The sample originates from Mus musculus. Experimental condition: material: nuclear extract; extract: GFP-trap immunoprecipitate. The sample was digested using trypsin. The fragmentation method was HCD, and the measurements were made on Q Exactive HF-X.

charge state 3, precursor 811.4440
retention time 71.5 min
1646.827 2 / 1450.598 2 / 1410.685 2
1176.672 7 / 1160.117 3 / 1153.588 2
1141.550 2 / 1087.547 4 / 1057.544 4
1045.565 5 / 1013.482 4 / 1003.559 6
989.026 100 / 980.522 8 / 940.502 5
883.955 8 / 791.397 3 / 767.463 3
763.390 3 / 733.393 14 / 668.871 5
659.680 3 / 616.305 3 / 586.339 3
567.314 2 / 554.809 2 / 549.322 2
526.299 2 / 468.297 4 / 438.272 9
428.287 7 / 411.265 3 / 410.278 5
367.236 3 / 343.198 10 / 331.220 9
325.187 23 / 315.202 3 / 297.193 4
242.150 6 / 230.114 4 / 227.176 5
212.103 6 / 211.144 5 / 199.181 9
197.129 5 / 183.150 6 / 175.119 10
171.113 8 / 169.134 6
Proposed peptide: LGATIPLSVDEGPELQGPVIDRR - firm
Molecular formula: C106H178N30O35; Monoisotopic mass: 2431.3071 Da; Mass error: +1.3 ppm; Matched intensity: 71%; Backbone bonds with an ion: 11 of 22; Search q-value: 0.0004; Protein: DNA-directed RNA polymerase I subunit RPA12 (Polr1h, Q791N7); Stretches of unproven order: S8-D10, G12-D21
Fragment annotation: int. PV-CO (169.13), b2 (171.11), y1 (175.12), int. IP-CO (183.15), int. PV (197.13), int. IP (211.14), int. GAT-H2O (212.10), int. GAT (230.11), b3 (242.15), a4 (315.20), b4-H2O (325.19), y2 (331.22), b4 (343.20), int. GPVI (367.24), b5-H2O (438.27), y12++ (668.87), y13++ (733.39), y16++ (883.96), y17++ (940.50), y18++ (989.03), y19++ (1045.57), y22++ (1160.12)